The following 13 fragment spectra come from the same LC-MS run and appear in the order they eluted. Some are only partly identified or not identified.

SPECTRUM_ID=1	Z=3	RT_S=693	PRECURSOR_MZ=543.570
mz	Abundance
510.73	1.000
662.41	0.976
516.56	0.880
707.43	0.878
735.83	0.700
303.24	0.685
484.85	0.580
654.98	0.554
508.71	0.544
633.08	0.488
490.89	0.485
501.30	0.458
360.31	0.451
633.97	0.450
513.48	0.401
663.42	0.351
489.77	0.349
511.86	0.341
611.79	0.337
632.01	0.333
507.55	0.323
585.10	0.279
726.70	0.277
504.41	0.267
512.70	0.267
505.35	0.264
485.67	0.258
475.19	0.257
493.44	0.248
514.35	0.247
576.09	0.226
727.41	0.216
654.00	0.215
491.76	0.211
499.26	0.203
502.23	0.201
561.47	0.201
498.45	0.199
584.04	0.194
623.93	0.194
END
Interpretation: GTM[Oxidation]TTTHSYTGD[Carbamidomethyl]QR 0.65; else GTM[Oxidation]TTTH[Carbamidomethyl]SYTGDQR 0.10
Explained peaks, taking the likeliest candidate:
303.24,y2
475.19,y3
510.73,y8^2+
561.47,y9^2+
611.79,y10^2+
633.08,y5
662.41,y11^2+
735.83,y12^2+

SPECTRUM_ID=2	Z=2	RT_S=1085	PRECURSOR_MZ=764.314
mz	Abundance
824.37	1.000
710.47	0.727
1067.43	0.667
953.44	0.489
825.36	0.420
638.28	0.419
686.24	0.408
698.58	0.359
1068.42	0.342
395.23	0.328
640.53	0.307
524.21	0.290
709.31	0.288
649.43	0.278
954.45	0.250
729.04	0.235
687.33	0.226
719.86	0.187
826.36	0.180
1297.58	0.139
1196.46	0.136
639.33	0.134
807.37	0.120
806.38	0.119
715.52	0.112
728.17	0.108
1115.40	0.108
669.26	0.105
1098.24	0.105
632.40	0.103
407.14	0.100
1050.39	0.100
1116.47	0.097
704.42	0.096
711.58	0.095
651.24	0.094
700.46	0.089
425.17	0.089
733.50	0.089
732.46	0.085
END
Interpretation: ETTENES[Formyl]ANEGYR 0.90
Modifications: formylation on S7
Source protein: Photosystem II protein D1 (psbA, P83755)
Explained peaks:
395.23,y3
524.21,y4
638.28,y5
639.33,y5 isotope
649.43,y11^2+
686.24,b6-H2O
687.33,b6-H2O isotope
709.31,y6
806.38,y7-H2O
807.37,y7-NH3
824.37,y7
825.36,y7 isotope
953.44,y8
954.45,y8 isotope
1050.39,y9-NH3
1067.43,y9
1068.42,y9 isotope
1115.40,b10-H2O
1116.47,b10-H2O isotope
1196.46,y10
1297.58,y11

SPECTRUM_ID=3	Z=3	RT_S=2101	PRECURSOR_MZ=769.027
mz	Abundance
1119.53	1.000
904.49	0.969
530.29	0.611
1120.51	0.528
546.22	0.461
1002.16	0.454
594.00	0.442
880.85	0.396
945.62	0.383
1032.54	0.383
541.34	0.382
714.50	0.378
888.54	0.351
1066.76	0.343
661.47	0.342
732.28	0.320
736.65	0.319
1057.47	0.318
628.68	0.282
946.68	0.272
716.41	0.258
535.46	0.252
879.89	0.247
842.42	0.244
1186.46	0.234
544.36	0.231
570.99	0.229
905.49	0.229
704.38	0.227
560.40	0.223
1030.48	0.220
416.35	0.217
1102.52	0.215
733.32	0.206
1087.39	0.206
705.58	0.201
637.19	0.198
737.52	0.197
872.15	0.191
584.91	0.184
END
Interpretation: C[Propionamide]NKEPAQTSGVSQENMNLQR 0.70
Explained peaks:
416.35,y3
530.29,y4
535.46,b10-H2O^2+
544.36,b10^2+
546.22,b4
560.40,y9^2+
584.91,b11-H2O^2+
594.00,b11^2+
637.19,b12^2+
661.47,y5
714.50,b6
732.28,y13^2+
842.42,b7
880.85,y16^2+
888.54,b16^2+
904.49,y7
905.49,y7 isotope
945.62,b17^2+
1002.16,b18^2+
1030.48,b9
1032.54,y8
1087.39,b10
1102.52,y9-NH3
1119.53,y9
1120.51,y9 isotope
1186.46,b11

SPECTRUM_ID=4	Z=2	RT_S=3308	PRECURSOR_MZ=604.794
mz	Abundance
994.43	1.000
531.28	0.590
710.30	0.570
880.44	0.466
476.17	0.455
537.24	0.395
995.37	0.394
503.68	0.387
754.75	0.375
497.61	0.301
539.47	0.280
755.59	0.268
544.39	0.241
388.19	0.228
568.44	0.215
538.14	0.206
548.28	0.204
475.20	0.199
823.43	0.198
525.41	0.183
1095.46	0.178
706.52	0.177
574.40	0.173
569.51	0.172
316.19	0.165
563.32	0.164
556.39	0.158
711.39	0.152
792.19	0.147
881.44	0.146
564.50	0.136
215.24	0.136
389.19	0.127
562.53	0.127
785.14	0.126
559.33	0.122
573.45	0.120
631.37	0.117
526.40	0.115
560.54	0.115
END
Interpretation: ITNGLD[Carbamidomethyl]FEDK 0.65; else ITNGLDFED[Carbamidomethyl]K 0.05
Explained peaks, taking the likeliest candidate:
215.24,b2
497.61,y8^2+
548.28,y9^2+
710.30,y5
711.39,y5 isotope
823.43,y6
880.44,y7
881.44,y7 isotope
994.43,y8
995.37,y8 isotope
1095.46,y9

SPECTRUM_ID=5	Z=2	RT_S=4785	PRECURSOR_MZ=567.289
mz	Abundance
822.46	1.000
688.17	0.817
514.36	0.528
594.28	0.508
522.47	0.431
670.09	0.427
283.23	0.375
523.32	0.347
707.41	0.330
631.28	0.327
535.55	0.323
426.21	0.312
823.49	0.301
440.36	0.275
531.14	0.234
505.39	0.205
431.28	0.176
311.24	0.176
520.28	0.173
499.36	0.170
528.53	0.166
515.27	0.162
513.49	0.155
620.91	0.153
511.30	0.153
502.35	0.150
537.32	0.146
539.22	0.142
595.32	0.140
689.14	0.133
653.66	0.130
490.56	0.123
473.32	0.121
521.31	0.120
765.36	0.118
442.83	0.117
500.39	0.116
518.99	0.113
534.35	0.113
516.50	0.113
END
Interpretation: YFDIYVQGK via the M+1 peak 0.98
Modifications: none
Explained peaks:
283.23,a2
311.24,b2
426.21,b3
431.28,y4
511.30,a4
539.22,b4
594.28,y5
595.32,y5 isotope
707.41,y6
822.46,y7
823.49,y7 isotope

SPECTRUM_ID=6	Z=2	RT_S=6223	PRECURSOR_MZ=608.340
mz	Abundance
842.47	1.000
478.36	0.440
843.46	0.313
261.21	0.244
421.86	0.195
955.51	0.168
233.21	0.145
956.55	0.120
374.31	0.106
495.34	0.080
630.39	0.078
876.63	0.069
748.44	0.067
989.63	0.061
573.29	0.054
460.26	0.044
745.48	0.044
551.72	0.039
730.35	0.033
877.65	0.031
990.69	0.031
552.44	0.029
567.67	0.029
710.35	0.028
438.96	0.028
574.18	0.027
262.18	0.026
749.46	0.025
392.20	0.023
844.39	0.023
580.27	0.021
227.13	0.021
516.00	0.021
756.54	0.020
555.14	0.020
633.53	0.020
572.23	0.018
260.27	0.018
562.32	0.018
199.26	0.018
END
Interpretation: IFLPDGLLD[Carbamidomethyl]R 0.70
Explained peaks:
233.21,a2
261.21,b2
374.31,b3
421.86,y7^2+
460.26,y3
478.36,y8^2+
573.29,y4
574.18,y4 isotope
630.39,y5
745.48,y6
756.54,b7
842.47,y7
843.46,y7 isotope
955.51,y8
956.55,y8 isotope

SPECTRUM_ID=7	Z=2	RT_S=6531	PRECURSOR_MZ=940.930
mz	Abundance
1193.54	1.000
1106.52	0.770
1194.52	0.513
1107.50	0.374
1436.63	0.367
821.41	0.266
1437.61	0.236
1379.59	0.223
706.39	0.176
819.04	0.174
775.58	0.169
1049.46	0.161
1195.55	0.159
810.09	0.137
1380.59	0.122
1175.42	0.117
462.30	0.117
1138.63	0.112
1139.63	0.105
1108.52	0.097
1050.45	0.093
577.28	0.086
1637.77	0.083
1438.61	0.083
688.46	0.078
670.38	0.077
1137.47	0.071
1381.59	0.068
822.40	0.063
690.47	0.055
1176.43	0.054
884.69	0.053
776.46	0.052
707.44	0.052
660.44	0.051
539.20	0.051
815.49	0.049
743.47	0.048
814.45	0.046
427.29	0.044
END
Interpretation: LMSLGWSGLDDEDC[Propionamide]IR 0.70
Explained peaks:
427.29,b4-H2O
462.30,y3
577.28,y4
660.44,a6
670.38,b6-H2O
688.46,b6
690.47,y11^2+
706.39,y5
707.44,y5 isotope
775.58,y13^2+ or b7
810.09,y14-H2O^2+
814.45,b8-H2O
815.49,b8-NH3
819.04,y14^2+
821.41,y6
822.40,y6 isotope
884.69,y15^2+
1049.46,y8
1050.45,y8 isotope
1106.52,y9
1107.50,y9 isotope
1193.54,y10
1194.52,y10 isotope
1379.59,y11
1380.59,y11 isotope
1436.63,y12
1437.61,y12 isotope

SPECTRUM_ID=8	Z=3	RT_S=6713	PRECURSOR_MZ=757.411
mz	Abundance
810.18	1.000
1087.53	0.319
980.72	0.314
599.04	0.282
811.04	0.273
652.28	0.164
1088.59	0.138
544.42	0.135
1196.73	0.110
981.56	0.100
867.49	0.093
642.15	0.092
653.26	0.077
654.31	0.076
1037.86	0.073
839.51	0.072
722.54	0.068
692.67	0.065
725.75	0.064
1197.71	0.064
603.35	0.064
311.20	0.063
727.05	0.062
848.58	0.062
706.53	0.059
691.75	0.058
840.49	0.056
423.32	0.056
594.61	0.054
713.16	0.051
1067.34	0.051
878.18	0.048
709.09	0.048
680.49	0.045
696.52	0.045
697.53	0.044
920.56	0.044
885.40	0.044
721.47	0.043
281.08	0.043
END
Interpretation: PVNPEDPPLDPFLVHTLTIR 0.99
Modifications: none
Explained peaks:
311.20,b3
599.04,y10^2+
603.35,y5
652.28,b6
653.26,b6 isotope
713.16,y12^2+
810.18,y14^2+
839.51,y7
867.49,y15^2+
980.72,y17^2+
1087.53,y19^2+
1196.73,y10
1197.71,y10 isotope

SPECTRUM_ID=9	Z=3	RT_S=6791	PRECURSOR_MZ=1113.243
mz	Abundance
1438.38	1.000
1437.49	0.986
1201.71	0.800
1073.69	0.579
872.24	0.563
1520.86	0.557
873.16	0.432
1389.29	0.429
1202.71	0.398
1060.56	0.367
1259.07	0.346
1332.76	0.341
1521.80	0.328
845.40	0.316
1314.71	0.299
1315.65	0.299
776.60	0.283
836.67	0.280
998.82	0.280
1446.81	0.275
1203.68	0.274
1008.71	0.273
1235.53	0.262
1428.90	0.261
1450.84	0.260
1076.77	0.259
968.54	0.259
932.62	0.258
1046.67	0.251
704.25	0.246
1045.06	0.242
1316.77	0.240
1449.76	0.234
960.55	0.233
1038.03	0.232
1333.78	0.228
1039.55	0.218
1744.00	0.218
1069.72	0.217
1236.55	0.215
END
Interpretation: IITHPNFNGNTLDNDIMLIKLS[Formyl]SPATLNSR 0.15; else IITHPNFNGNTLDNDIMLIKLSS[Formyl]PATLNSR 0.10; else IITHPNFNGNTLDNDIMLIKLSSPATLNS[Formyl]R 0.10
Explained peaks, taking the likeliest candidate:
776.60,b14^2+
836.67,y15^2+
845.40,y8
960.55,y9
1008.71,y18^2+
1038.03,y28^3+
1073.69,y10
1201.71,y11
1202.71,y11 isotope
1314.71,y12
1315.65,y12 isotope
1437.49,y26^2+ or b13

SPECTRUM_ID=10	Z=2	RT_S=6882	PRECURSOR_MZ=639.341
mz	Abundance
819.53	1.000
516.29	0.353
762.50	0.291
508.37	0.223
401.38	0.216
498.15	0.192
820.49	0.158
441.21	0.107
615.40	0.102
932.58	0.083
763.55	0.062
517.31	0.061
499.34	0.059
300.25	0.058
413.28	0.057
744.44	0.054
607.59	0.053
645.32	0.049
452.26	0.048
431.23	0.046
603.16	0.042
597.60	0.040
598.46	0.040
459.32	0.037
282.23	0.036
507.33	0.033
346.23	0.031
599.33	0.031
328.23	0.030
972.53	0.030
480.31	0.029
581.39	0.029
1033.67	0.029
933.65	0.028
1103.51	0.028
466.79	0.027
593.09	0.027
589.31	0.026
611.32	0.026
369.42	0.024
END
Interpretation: ES[Formyl]TLGFVDLLR 0.85
Modifications: formylation on S2
Source protein: Ribulose bisphosphate carboxylase large chain (rbcL, O03042)
Explained peaks:
328.23,b3-H2O
346.23,b3
401.38,y3
431.23,a4
441.21,b4-H2O
459.32,b4
466.79,y8^2+
498.15,b5-H2O
508.37,y9-H2O^2+
516.29,b5 or y4
615.40,y5
645.32,b6-H2O
762.50,y6
763.55,y6 isotope
819.53,y7
820.49,y7 isotope
932.58,y8
933.65,y8 isotope
972.53,b9-H2O
1033.67,y9
1103.51,b10

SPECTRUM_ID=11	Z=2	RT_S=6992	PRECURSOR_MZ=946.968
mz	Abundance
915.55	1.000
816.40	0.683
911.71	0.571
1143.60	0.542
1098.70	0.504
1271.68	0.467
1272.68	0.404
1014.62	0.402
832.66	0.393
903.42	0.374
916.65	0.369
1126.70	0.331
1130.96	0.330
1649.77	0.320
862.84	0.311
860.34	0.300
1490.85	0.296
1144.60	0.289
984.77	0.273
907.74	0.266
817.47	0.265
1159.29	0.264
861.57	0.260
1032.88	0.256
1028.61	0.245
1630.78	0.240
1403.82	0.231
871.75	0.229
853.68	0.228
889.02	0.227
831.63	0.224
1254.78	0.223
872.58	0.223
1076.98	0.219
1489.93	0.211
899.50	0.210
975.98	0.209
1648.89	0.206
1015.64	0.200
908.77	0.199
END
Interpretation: QDTYIQEVVNETLDPK via the M+1 peak 0.90
Modifications: none
Explained peaks:
816.40,y7
817.47,y7 isotope
860.34,b7-H2O
915.55,y8
916.65,y8 isotope
1014.62,y9
1015.64,y9 isotope
1143.60,y10
1144.60,y10 isotope
1271.68,y11
1272.68,y11 isotope
1630.78,b14-H2O
1648.89,y14

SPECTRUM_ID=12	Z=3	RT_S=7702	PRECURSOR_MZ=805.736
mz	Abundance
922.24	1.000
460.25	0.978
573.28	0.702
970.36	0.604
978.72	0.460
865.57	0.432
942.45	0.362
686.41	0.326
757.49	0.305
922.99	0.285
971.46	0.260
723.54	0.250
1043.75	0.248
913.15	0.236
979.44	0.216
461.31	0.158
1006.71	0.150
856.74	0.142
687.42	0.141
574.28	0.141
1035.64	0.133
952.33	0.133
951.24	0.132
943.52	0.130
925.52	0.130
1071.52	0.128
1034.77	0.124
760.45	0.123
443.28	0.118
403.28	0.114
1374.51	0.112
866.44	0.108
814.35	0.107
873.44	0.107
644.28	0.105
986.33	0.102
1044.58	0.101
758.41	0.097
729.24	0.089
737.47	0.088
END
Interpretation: DTLGQEINVTC[Propionamide]EVQQLLGNNR 0.70
Explained peaks:
403.28,y3
443.28,y4-NH3
460.25,y4
461.31,y4 isotope
573.28,y5
574.28,y5 isotope
644.28,b6
686.41,y6
687.42,y6 isotope
723.54,y12^2+
737.47,b13^2+
757.49,b7
758.41,b7 isotope
814.35,y7
865.57,b15^2+
913.15,b16-H2O^2+
922.24,b16^2+
925.52,y8-NH3
942.45,y8
943.52,y8 isotope
951.24,y16^2+
970.36,b9
971.46,b9 isotope
978.72,b17^2+
1043.75,y18^2+
1071.52,b10
1374.51,b12

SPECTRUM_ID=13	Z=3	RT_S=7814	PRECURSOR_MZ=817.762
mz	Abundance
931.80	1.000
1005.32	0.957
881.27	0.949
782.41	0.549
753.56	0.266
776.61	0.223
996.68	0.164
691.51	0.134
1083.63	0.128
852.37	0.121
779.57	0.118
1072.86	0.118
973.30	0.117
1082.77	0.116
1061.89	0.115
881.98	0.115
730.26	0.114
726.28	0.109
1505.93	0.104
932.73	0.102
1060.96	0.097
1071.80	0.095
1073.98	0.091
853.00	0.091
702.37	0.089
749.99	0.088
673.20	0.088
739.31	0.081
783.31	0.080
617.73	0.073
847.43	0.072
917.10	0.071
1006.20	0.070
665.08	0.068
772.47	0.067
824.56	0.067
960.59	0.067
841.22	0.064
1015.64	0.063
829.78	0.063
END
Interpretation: GE[Methyl]ELFTGVVPILVELDGDVNGHK 0.20; else GEE[Methyl]LFTGVVPILVELDGDVNGHK 0.20
Explained peaks, taking the likeliest candidate:
691.51,b6
726.28,y7
753.56,y14^2+
824.56,y8-NH3
847.43,b8
852.37,y16^2+
881.27,y17^2+
931.80,y18^2+
1005.32,y19^2+
1015.64,a10
1061.89,y20^2+
1083.63,y10
1505.93,y14

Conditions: Derived from Arabidopsis thaliana. Two-week-old whole seedlings; GFP-Trap_A co-immunoprecipitation; short SDS-PAGE clean-up, 1 cm gel lane excised, trypsin digest; LC-MS/MS on LTQ Orbitrap Velos; Proteome Discoverer 1.4 SEQUEST search. Conditions of this sample: strain: Col-0; material: whole seedlings; genotype: overexpression of GFP-ΔMRF7 (lacking DUF593); treatment: GFP-Trap pull-down; time: 2 weeks; medium: half-strength MS agar; extract: GFP-Trap co-immunoprecipitate, in-gel trypsin digest. The peptides result from digestion with trypsin. Instrument = LTQ Orbitrap Velos; fragmentation = CID. Fragments were measured at unit resolution, so match them within 0.5 m/z.